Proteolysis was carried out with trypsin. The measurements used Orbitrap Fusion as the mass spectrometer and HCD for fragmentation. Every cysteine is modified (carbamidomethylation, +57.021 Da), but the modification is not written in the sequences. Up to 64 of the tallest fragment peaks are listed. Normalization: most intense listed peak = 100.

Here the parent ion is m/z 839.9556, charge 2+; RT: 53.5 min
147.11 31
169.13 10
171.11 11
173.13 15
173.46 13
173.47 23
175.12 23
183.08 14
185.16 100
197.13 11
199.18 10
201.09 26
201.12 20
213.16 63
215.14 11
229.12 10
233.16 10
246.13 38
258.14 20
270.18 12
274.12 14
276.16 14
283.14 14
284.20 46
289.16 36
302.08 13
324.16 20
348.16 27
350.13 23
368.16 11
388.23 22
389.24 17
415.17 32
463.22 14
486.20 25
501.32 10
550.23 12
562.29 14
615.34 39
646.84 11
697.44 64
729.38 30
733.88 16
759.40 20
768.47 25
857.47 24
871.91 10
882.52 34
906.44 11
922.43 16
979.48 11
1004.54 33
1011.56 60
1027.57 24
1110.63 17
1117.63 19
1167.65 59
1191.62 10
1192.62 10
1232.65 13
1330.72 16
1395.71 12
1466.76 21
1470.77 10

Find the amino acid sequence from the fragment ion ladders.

Precursor (2+) at m/z 839.9556: neutral mass 1677.897 Da.

We read the y series from the C-terminus, starting from water plus a proton (19.018):
y1 147.11: +128.09 = K
y2 276.16: +129.05 = E
y3 389.24: +113.08 = L/I
y5 615.34: +226.10 = a mass that would fit E + P
y6 729.38: +114.04 = N
y7 857.47: +128.09 = K
y8 1004.54: +147.07 = F
y9 1117.63: +113.09 = L/I
y10 1232.65: +115.02 = D
y11 1395.71: +163.06 = Y
y12 1466.76: +71.05 = A
The whole peptide (MH+) lies 212.14 above the last y ion, matching a mass that would fit L/I + V

b fragments, read from the N-terminus, starting with one proton (1.007):
b2 213.16: +212.15 = a mass that would fit L/I + V
b3 284.20: +71.04 = A
b5 562.29: +278.09 = a mass that would fit D + Y, or F + M, or M + M(+15.99)

These steps get as far as [gap 212.15]AYDLFKN[gap 226.10]LEK, leaving the gaps open. L = Leu or Ile.

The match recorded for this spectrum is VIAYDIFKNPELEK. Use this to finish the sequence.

The gap of 212.15 is VI, calculated 212.152.
The gap of 226.10 is PE, calculated 226.095.
The whole peptide comes to 1677.898 Da, against 1677.897 measured.

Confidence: high, 99%
Ions assigned: y1 = 147.11; y2 = 276.16; y3 = 389.24; y5 = 615.34; y6 = 729.38; y7 = 857.47; y8 = 1004.54; y9 = 1117.63; y10 = 1232.65; y11 = 1395.71; y12 = 1466.76; y12^2 = 733.88; b2 = 213.16; b3 = 284.20; b5 = 562.29; y2-18 = 258.14; a2 = 185.16; internal-AYD = 350.13; internal-IAYD = 463.22